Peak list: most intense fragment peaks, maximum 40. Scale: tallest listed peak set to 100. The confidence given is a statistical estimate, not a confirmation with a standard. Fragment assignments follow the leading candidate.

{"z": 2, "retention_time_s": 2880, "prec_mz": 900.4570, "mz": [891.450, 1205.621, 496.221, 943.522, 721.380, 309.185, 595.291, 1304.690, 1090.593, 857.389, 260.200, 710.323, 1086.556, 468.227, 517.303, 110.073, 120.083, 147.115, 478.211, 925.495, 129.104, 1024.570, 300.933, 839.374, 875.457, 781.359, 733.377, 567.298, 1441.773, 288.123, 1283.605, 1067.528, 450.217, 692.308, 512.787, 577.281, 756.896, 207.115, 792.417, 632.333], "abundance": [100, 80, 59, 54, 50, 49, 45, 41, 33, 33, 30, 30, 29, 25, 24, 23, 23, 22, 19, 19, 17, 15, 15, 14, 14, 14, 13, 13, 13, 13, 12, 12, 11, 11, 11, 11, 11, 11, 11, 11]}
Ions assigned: imm. H (110.073), imm. F (120.083), y1-H2O (129.104), y1 (147.115), y2 (260.200), b3 (288.123), a5 (468.227), b5-H2O (478.211), b5 (496.221), y4 (517.303), a6 (567.298), b6-H2O (577.281), b6 (595.291), y5 (632.333), b7-H2O (692.308), b7 (710.323), y12++ (721.380), y6 (733.377), y13++ (756.896), y14++ (792.417), b8-H2O (839.374), b8 (857.389), parent-H2O++ (891.450), y8 (943.522), b10 (1067.528), y9 (1090.593), y10 (1205.621), b12 (1283.605), y11 (1304.690)
Hits: {"ESAAHVDFPLTDQELK": "firm"}
Mods: none
Molecular formula: C79H122N20O28
Intensity explained: 81%
Cleavages seen: 12 of 15
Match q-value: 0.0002
Protein: Peptide deformylase (def, A0AAW9JYB0)
Position in protein: 17-32
Measured neutral mass: 1798.899 Da
Stretches of unproven order: E1-S2, P9-L10, Q13-E14

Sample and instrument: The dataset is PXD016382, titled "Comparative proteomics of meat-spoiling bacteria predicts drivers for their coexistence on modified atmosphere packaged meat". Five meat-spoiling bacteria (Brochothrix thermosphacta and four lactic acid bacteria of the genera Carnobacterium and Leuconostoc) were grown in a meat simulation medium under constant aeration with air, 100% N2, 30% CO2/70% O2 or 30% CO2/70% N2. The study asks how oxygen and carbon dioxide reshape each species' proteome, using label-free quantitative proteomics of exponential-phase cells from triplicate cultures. Recorded for this sample: material: bacterial cells; medium: meat simulation medium; time: exponential growth phase. Digestion of the proteins employed trypsin. Setup: Q Exactive HF-X, HCD.